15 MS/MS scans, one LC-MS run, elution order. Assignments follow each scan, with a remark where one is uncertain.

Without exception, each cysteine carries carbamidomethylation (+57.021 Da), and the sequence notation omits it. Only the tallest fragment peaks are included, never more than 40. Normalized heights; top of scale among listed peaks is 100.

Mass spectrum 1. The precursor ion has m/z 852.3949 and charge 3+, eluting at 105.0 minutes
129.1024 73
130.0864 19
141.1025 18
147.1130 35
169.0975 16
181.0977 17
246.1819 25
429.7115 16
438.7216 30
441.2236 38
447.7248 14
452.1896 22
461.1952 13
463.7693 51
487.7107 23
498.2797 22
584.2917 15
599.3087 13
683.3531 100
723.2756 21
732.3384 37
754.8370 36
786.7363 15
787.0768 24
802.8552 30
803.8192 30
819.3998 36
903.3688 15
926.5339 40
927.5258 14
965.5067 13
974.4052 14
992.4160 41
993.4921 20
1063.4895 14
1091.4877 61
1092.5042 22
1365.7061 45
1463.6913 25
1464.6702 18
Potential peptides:
* RSS[Phospho]QPSPTAVPASDS[Phospho]PPTKQEVK selected as M+1	toss-up
* RS[Phospho]SQPSPTAVPASDS[Phospho]PPTKQEVK selected as M+1	long shot
* RSSQPS[Phospho]PTAVPASDS[Phospho]PPTKQEVK selected as M+1	long shot
Annotation, taking the likeliest candidate:
129.10 y1-H2O
130.09 y1-NH3
141.10 internal PA-CO
147.11 y1
169.10 internal PA
246.18 y2
441.22 b4-H3PO4
447.72 b9-H3PO4²⁺
452.19 b8-H2O²⁺
461.20 b8²⁺
463.77 y8²⁺
487.71 b9-H2O²⁺
498.28 y9-H3PO4²⁺
599.31 y11-H3PO4²⁺
683.35 y13-H3PO4²⁺
723.28 b6
732.34 y13²⁺
819.40 precursor-H3PO4³⁺
903.37 b8-H2O
926.53 y8
974.41 b9-H2O
992.42 b9
1063.49 a10
1091.49 b10
1365.71 y13-H3PO4
1463.69 y13

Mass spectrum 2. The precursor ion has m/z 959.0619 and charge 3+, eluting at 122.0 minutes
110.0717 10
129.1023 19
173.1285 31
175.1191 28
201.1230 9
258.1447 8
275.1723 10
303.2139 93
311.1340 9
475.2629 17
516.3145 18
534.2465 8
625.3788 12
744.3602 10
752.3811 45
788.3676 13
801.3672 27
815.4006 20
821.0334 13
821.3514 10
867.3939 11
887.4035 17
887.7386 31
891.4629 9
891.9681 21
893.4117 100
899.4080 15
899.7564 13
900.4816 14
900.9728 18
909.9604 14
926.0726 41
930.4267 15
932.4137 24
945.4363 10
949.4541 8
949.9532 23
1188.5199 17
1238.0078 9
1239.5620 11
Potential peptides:
* SLDGAEFS[Phospho]RPASVS[Phospho]ENHDAGPDGDKR selected as M+1	long shot
* SLDGAEFS[Phospho]RPAS[Phospho]VSENHDAGPDGDKR selected as M+1	long shot
* S[Phospho]LDGAEFSRPASVS[Phospho]ENHDAGPDGDKR selected as M+1	long shot
* S[Phospho]LDGAEFSRPAS[Phospho]VSENHDAGPDGDKR selected as M+1	long shot
Annotation, taking the likeliest candidate:
110.07 immonium H
173.13 a2
175.12 y1
201.12 b2
258.14 internal ASV
303.21 y2
475.26 y4
534.25 y10²⁺
744.36 y7
815.40 y8
867.39 y17-H3PO4²⁺
926.07 precursor-H3PO4³⁺
930.43 y9
945.44 b9-H3PO4

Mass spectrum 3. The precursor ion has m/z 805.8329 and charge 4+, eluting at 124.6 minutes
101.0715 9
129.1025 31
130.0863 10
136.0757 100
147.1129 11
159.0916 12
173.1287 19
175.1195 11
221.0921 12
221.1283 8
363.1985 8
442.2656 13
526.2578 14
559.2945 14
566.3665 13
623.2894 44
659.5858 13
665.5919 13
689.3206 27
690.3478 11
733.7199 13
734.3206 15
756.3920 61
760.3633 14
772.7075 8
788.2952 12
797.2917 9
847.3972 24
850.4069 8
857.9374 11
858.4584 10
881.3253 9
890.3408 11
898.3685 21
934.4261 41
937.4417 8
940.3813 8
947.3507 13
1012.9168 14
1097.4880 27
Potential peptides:
* SRS[Phospho]HSDNDRPNCSWNTQYSSAYYTSR selected as M+1	long shot
* SRSHS[Phospho]DNDRPNCSWNTQYSSAYYTSR selected as M+1	long shot
* S[Phospho]RSHSDNDRPNCSWNTQYSSAYYTSR selected as M+1	long shot
* SRSHSDNDRPNCS[Phospho]WNTQYSSAYYTSR selected as M+1	long shot
Annotation, taking the likeliest candidate:
101.07 immonium Q
136.08 immonium Y
159.09 immonium W
175.12 y1
363.20 y3
526.26 y4
665.59 b16³⁺
689.32 y5
760.36 y6
788.30 b13-H2O²⁺
797.29 b13²⁺
847.40 y7
881.33 b14-H2O²⁺
890.34 b14²⁺
898.37 b15-H3PO4²⁺
934.43 y8
947.35 b15²⁺
1012.92 b17-H3PO4²⁺
1097.49 y9

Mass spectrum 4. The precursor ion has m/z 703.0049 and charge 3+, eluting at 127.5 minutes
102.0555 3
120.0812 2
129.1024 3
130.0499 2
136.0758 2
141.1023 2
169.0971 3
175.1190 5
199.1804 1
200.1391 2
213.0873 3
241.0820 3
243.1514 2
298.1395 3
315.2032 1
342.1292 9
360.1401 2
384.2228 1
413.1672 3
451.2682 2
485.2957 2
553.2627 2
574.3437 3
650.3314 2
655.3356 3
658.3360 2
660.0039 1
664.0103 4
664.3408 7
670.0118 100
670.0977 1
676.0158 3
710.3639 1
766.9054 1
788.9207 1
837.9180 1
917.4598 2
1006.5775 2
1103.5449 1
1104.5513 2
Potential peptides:
* S[Phospho]YSRLETLGSASTSTPGRR selected as M+1	long shot
* SYS[Phospho]RLETLGSASTSTPGRR selected as M+1	long shot
Annotation, taking the likeliest candidate:
102.06 immonium E
136.08 immonium Y
175.12 y1
243.15 y4²⁺
485.30 y4
670.01 precursor-H3PO4³⁺
710.36 y14²⁺
766.91 y15²⁺
917.46 b18-H3PO4²⁺

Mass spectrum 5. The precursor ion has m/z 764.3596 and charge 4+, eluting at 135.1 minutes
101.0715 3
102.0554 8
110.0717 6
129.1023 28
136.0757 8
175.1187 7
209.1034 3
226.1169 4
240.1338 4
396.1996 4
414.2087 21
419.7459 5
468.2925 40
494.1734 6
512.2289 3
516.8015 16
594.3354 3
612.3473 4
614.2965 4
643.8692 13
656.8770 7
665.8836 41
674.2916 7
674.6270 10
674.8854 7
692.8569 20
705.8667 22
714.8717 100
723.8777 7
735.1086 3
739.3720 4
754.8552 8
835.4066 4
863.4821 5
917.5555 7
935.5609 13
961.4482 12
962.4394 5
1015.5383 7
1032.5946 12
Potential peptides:
* HAAS[Phospho]YSSDSENQGSYSGVIPPPPGRGQVK selected as M+2	long shot
* HAASYSSDSENQGSY[Phospho]SGVIPPPPGRGQVK selected as M+2	long shot
* HAASYSSDSENQGSYS[Phospho]GVIPPPPGRGQVK selected as M+2	long shot
* HAASYSSDSENQGS[Phospho]YSGVIPPPPGRGQVK selected as M+2	long shot
Annotation, taking the likeliest candidate:
101.07 immonium Q
102.06 immonium E
110.07 immonium H
129.10 y1-H2O
136.08 immonium Y
209.10 b2
419.75 y8²⁺
512.23 b5-H3PO4
516.80 y10²⁺
1032.59 y10

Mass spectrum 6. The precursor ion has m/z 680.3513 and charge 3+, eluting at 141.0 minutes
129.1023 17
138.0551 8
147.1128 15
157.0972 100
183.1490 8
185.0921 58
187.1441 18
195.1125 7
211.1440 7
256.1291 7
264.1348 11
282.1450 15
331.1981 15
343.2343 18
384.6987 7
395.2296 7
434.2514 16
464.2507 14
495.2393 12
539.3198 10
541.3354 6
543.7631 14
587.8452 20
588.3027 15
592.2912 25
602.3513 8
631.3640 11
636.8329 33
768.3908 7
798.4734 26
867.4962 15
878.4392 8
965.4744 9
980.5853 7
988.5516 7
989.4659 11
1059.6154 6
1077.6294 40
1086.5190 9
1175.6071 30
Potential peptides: unidentified

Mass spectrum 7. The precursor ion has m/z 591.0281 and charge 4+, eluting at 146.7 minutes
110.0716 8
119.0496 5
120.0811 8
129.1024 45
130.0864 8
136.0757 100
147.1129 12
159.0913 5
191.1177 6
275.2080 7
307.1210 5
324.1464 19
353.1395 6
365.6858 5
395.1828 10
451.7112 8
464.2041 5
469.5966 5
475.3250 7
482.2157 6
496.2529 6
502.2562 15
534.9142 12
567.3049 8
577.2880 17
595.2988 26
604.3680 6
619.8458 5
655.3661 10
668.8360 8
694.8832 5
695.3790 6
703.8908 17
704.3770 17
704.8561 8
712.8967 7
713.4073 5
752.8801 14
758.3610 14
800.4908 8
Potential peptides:
* WHASLYPAS[Phospho]GRSS[Phospho]PVESLKK selected as M+1	toss-up
* WHASLYPASGRS[Phospho]S[Phospho]PVESLKK selected as M+1	toss-up
* WHASLYPAS[Phospho]GRS[Phospho]SPVESLKK selected as M+1	long shot
Annotation, taking the likeliest candidate:
110.07 immonium H
129.10 y1-H2O
130.09 y1-NH3
136.08 immonium Y
147.11 y1
159.09 immonium W
275.21 y2
324.15 b2
395.18 b3
464.20 b4-H2O
475.33 y4
482.22 b4
534.91 y14³⁺
567.30 a5
577.29 b5-H2O
595.30 b5
604.37 y5
668.84 y12-H3PO4²⁺
752.88 y14-H3PO4²⁺
758.36 b6
800.49 y7

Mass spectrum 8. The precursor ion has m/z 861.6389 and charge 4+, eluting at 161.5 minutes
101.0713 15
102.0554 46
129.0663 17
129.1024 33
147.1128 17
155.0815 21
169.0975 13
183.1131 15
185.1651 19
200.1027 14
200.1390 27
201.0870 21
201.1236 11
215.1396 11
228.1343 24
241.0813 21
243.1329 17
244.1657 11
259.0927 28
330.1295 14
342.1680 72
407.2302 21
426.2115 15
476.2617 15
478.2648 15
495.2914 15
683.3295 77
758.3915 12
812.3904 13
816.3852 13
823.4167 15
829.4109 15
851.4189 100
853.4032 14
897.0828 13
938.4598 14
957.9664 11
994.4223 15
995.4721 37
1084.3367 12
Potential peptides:
* QVLT[Phospho]APGSAGQPRSEDEDSLEEAGSPAPGPCPR selected as M+1	long shot
* QVLTAPGS[Phospho]AGQPRSEDEDSLEEAGSPAPGPCPR selected as M+1	long shot
* QVLTAPGSAGQPRS[Phospho]EDEDSLEEAGSPAPGPCPR selected as M+1	long shot
* QVLTAPGSAGQPRSEDEDS[Phospho]LEEAGSPAPGPCPR selected as M+1	long shot
Annotation, taking the likeliest candidate:
101.07 a1
102.06 immonium E
129.07 internal AG
155.08 internal PG
169.10 internal AP
183.11 internal SL-H2O
200.14 a2
201.09 internal EA
201.12 internal SL
215.14 internal LE-CO
228.13 b2
241.08 internal EE-H2O
243.13 internal LE
259.09 internal EE
330.13 internal EEA
342.17 y6²⁺
426.21 y8²⁺
495.29 b5-H3PO4
683.33 y6
851.42 y8
853.40 b17-H3PO4²⁺
938.46 y9
994.42 b19-H2O²⁺
995.47 y10

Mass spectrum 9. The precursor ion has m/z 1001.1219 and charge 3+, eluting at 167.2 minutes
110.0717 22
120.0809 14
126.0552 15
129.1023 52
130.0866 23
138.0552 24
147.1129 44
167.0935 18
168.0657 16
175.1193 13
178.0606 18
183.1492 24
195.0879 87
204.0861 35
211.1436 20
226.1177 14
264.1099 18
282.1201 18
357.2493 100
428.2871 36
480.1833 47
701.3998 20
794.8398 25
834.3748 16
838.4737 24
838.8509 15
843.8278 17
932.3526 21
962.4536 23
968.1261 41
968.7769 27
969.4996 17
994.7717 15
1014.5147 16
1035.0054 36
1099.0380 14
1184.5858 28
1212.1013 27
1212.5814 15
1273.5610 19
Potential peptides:
* GHSES[Phospho]PEKPLEGNTCLSQMHSWAPLK selected as M+1	very likely
Molecular formula: C125H195N36O44PS2
Bonds covered: 10 of 25
Order not shown by the fragments: G1-H2, E4-S5, P6-K8, P9-L16, S17-Q18, M19-H20, S21-W22, P24-L25
Annotation:
110.07 immonium H
129.10 y1-H2O
130.09 y1-NH3
147.11 y1
167.09 a2
183.15 internal PL-CO
195.09 b2
211.14 internal PL
264.11 b3-H2O
282.12 b3
357.25 y3
428.29 y4
480.18 b5-H3PO4
701.40 y6
834.37 b8-H3PO4
843.83 b15-NH3²⁺
932.35 b8
968.13 precursor-H3PO4³⁺
969.50 y8
1035.01 y18²⁺
1184.59 y10
1212.10 y21²⁺
1273.56 b23-H3PO4²⁺

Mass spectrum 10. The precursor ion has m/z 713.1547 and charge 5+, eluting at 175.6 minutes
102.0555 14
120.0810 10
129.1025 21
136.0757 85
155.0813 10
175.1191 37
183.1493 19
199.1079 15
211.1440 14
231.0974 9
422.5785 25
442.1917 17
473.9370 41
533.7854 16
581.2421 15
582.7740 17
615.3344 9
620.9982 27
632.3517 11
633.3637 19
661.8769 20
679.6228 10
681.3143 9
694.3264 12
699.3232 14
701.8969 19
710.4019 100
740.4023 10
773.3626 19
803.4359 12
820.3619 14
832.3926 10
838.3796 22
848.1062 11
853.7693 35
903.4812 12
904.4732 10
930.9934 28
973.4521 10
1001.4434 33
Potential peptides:
* RSS[Phospho]LGLSGYPLTEEEPGTGEPGPGGPYPRPLRR selected as M+2	toss-up
* RS[Phospho]SLGLSGYPLTEEEPGTGEPGPGGPYPRPLRR selected as M+2	toss-up
Annotation, taking the likeliest candidate:
102.06 immonium E
136.08 immonium Y
155.08 internal PG
175.12 y1
183.15 internal PL-CO
211.14 internal PL
231.10 internal TE
422.58 y11³⁺
442.19 internal PGTGE
473.94 y13³⁺
581.24 b5
621.00 y18³⁺
633.36 y11²⁺
661.88 y12²⁺
694.33 b6
699.32 internal PLTEEE
710.40 y13²⁺
740.40 b8-H3PO4
803.44 y15²⁺
838.38 b8
853.77 y24³⁺
930.99 y18²⁺
973.45 a9
1001.44 b9

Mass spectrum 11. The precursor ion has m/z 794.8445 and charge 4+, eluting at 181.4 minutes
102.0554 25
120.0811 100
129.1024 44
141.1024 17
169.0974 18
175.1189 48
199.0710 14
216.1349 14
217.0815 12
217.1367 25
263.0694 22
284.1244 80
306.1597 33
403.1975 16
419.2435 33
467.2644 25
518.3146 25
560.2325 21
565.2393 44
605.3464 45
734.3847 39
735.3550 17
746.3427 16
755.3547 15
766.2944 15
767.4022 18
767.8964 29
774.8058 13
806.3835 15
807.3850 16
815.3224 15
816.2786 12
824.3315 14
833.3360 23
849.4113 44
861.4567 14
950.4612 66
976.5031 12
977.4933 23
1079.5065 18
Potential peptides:
* KSS[Phospho]SGSSDSKESMSTVPADFETDESVLMR selected as M+2	long shot
* KSSS[Phospho]GSSDSKESMSTVPADFETDESVLMR selected as M+2	long shot
* KSSSGS[Phospho]SDSKESMSTVPADFETDESVLMR selected as M+2	long shot
* KSSSGSS[Phospho]DSKESMSTVPADFETDESVLMR selected as M+2	long shot
Annotation, taking the likeliest candidate:
102.06 immonium E
120.08 immonium F
141.10 internal PA-CO
169.10 internal PA
175.12 y1
199.07 internal ES-H2O
216.13 b2
217.08 internal ES
284.12 internal PAD
306.16 y2
419.24 y3
518.31 y4
560.23 internal PADFE
605.35 y5
734.38 y6
746.34 y13-H2O²⁺
755.35 y13²⁺
774.81 b15-H2O²⁺
816.28 b8
824.33 b16-H2O²⁺
833.34 b16²⁺
849.41 y7
950.46 y8
1079.51 y9

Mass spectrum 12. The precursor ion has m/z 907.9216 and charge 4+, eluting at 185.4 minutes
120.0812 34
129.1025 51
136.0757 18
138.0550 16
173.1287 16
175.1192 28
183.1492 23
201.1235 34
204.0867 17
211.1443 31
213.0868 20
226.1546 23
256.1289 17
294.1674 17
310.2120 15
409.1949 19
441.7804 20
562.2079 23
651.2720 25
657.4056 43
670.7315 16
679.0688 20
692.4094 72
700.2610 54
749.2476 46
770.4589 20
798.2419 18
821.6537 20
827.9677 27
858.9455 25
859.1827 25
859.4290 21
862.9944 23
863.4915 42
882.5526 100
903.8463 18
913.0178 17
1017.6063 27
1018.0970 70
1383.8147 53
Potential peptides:
* RHDS[Phospho]SGS[Phospho]GHS[Phospho]AFEPLVANGVPASFVPKPGSLKR	long shot
* RHDS[Phospho]S[Phospho]GSGHS[Phospho]AFEPLVANGVPASFVPKPGSLKR	long shot
* RHDSS[Phospho]GS[Phospho]GHS[Phospho]AFEPLVANGVPASFVPKPGSLKR	long shot
* RHDS[Phospho]S[Phospho]GS[Phospho]GHSAFEPLVANGVPASFVPKPGSLKR	long shot
Annotation, taking the likeliest candidate:
120.08 immonium F
173.13 internal SL-CO
175.12 y1
183.15 internal PL-CO
201.12 internal SL
211.14 internal PL
226.15 internal PK
256.13 internal PAS
294.17 b2
310.21 internal PLV
409.19 b3
441.78 y8²⁺
657.41 y6
692.41 y13²⁺
749.25 b13-H3PO4²⁺
770.46 y15²⁺
798.24 b13²⁺
862.99 y17²⁺
863.49 y17²⁺+i
882.55 y8
1017.61 y20²⁺
1383.81 y13

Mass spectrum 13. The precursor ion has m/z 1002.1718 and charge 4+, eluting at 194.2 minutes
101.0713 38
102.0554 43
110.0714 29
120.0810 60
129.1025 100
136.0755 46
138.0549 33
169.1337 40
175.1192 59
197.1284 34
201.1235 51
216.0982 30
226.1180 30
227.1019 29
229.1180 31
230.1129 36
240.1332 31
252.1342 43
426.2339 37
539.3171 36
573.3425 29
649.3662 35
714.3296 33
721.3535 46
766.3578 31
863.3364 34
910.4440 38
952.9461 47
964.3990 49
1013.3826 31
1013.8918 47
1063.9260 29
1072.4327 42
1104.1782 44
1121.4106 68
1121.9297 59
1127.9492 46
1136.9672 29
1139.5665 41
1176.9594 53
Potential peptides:
* AASPVLQEDIDIEGVQSEGQDNGAEDS[Phospho]GDT[Phospho]EDELRR selected as M+1	likely
* AASPVLQEDIDIEGVQS[Phospho]EGQDNGAEDS[Phospho]GDTEDELRR selected as M+1	long shot
Annotation, taking the likeliest candidate:
101.07 immonium Q
102.06 immonium E
175.12 y1
230.11 b3
426.23 b5
539.32 b6
573.34 y4
649.37 b7-H2O
863.34 y15-H3PO4²⁺
1013.38 y18-H3PO4²⁺
1013.89 y18-H3PO4²⁺+i
1139.57 b11

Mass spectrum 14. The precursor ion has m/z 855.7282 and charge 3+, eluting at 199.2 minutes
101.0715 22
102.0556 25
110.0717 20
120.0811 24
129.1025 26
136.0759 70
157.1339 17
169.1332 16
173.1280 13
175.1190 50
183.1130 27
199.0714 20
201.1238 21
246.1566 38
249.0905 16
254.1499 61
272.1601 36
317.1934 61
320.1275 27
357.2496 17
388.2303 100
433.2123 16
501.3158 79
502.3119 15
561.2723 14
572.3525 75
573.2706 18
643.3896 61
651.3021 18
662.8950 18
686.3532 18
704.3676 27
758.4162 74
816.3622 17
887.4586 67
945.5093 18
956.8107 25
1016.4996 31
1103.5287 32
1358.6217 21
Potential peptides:
* LSAITM[Oxidation]ALQYGS[Phospho]ESEEDAALAAAR selected as M+1	very likely
* LSAITM[Oxidation]ALQYGSES[Phospho]EEDAALAAAR selected as M+1	long shot
Molecular formula: C104H171N28O43PS
Bonds covered: 15 of 23
Order not shown by the fragments: L1-S2, I4-A7, L8-Q9, Y10-E13
Annotation, taking the likeliest candidate:
101.07 immonium Q
102.06 immonium E
136.08 immonium Y
173.13 a2
175.12 y1
183.11 b2-H2O
201.12 b2
246.16 y2
249.09 internal TM[Oxidation]
254.15 b3-H2O
272.16 b3
317.19 y3
320.13 internal TM[Oxidation]A
388.23 y4
433.21 internal AITM[Oxidation]
501.32 y5
572.35 y6
643.39 y7
651.30 y13-H3PO4²⁺
686.35 b7-H2O
704.37 b7
758.42 y8
887.46 y9
945.51 b9
1016.50 y10
1103.53 y11
1358.62 y14-H3PO4

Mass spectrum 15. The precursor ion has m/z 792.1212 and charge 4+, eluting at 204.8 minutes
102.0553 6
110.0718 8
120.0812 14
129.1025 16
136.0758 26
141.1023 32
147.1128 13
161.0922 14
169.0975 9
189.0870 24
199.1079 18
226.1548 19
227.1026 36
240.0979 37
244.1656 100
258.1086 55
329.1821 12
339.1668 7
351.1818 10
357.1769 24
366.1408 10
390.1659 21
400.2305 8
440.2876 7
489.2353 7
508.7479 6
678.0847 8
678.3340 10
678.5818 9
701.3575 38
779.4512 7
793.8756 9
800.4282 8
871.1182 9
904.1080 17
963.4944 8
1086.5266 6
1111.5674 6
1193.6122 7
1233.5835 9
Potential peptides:
* TSS[Phospho]VPEYVYNLHLVENDFVGGRS[Phospho]PVPK selected as M+2	toss-up
* TSS[Phospho]VPEY[Phospho]VYNLHLVENDFVGGRSPVPK selected as M+2	long shot
* TSS[Phospho]VPEYVY[Phospho]NLHLVENDFVGGRSPVPK selected as M+2	long shot
Annotation, taking the likeliest candidate:
102.06 immonium E
110.07 immonium H
120.08 immonium F
129.10 y1-H2O
136.08 immonium Y
147.11 y1
161.09 a2
189.09 b2
199.11 internal PE-CO
226.15 y2-H2O
227.10 internal PE
244.17 y2
258.11 b3-H3PO4
357.18 b4-H3PO4
390.17 internal PEY
440.29 y4
489.24 internal VPEY
779.45 y8-H3PO4
963.49 y17-H2O²⁺
1111.57 y20-H3PO4²⁺
1233.58 y21-NH3²⁺

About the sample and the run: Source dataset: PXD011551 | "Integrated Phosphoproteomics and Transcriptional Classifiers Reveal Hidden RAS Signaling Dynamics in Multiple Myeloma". Sample species: Homo sapiens. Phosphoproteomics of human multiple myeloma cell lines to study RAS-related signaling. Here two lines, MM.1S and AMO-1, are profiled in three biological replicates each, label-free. Experimental condition: health: multiple myeloma; strain: MM.1S; extract: phosphopeptide enrichment (Fe3+-IMAC). The protease here was trypsin. Data were collected with HCD fragmentation on Q Exactive Plus.